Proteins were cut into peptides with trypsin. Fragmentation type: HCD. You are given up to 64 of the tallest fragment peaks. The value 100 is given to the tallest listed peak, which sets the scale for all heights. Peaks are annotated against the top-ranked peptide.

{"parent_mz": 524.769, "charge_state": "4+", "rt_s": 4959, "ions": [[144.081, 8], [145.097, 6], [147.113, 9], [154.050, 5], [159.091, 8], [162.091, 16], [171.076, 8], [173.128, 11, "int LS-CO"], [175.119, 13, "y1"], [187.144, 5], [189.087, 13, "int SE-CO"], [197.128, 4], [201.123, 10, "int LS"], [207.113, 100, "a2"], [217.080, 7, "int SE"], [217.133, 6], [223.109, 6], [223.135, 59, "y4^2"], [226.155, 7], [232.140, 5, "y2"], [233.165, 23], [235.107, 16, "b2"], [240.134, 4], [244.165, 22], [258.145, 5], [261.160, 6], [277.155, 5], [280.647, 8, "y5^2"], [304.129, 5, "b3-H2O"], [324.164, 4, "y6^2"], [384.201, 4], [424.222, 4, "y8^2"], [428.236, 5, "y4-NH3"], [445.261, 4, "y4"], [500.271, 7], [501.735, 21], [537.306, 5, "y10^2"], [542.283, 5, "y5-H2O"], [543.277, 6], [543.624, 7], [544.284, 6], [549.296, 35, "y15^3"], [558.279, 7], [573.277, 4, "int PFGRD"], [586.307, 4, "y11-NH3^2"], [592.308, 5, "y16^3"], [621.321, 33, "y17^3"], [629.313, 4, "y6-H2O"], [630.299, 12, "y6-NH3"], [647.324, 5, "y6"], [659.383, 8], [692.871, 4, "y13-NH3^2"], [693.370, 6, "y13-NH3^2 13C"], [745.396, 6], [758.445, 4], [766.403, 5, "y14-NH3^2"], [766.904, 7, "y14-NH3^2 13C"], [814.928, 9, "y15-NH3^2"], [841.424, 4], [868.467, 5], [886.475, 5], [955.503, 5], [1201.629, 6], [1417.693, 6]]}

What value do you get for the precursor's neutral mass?
2095.047 Da, where the mass equals 4 times (m/z − 1.00728).

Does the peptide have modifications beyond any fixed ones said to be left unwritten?
No modifications to list.

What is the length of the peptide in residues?
It contains 19 residues.

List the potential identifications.
* SFSEPFGRDLLSISDGRGR [99%]

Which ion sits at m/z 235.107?
m/z 235.107 is assigned as b2, that is, the first 2 residues (SF), charge 1+.

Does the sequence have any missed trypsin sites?
2; cleavage was missed after R8 and R17.

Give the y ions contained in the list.
y1, y2, y4, y5, y6, y8, y10, y15, y16 and y17.